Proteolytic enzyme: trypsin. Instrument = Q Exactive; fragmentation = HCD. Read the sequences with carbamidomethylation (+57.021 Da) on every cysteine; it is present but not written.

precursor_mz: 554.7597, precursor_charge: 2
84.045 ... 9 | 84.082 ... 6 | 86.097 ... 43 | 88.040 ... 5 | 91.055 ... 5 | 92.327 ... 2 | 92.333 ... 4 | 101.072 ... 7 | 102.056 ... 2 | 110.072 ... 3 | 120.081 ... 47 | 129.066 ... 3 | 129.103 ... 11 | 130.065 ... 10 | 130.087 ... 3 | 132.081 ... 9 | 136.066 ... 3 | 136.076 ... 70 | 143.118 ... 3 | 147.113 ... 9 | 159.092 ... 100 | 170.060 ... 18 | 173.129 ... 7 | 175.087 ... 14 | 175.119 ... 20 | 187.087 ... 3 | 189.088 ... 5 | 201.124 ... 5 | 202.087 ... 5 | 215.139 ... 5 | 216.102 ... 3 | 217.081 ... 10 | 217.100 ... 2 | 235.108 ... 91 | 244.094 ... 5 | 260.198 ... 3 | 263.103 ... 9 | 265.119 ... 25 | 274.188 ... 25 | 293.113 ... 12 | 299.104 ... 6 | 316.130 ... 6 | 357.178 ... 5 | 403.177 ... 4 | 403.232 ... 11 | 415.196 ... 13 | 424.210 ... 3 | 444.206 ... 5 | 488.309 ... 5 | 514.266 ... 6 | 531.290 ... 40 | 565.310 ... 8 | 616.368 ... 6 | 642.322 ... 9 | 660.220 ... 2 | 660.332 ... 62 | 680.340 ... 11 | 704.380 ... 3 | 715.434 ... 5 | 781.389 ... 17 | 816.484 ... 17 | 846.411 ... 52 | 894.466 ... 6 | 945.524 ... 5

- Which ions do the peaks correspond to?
  175.119 [y1]; 274.188 [y2]; 403.232 [y3]; 531.290 [y4]; 660.332 [y5]; 846.411 [y6]; 263.103 [b2]; 514.266 [y4-NH3]; 642.322 [y5-H2O]; 415.196 [y6-NH3++]; 88.040 [a1]; 235.108 [a2]; 316.130 [WE internal]; 357.178 [QEV internal]; 84.045 [E-H2O immonium]; 101.072 [Q immonium]; 102.056 [E immonium]; 120.081 [F immonium]; 159.092 [W immonium]

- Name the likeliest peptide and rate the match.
  DFWEQEVR
Confidence: 0.99
Alternative assignments: n/a

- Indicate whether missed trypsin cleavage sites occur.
  Zero.

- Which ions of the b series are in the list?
  b2.

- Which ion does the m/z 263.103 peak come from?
  Ion b2 is the peak at m/z 263.103: the first 2 residues (DF), charge 1+.

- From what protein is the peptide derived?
  Phosphoenolpyruvate carboxykinase [GTP], mitochondrial (Pck2, Q8BH04), residues 601 to 608.